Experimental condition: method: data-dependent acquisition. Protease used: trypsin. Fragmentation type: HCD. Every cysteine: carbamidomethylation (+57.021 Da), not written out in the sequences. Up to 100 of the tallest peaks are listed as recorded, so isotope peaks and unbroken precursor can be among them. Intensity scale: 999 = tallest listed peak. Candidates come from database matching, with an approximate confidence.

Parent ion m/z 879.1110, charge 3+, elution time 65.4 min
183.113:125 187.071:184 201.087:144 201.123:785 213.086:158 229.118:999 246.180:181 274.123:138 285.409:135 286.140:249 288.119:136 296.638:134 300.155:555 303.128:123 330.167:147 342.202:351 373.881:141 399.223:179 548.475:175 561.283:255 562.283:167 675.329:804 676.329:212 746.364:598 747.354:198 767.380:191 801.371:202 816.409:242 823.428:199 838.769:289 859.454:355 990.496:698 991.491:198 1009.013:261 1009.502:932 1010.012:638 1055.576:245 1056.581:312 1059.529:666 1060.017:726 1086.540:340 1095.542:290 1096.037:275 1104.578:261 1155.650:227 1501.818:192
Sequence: not identified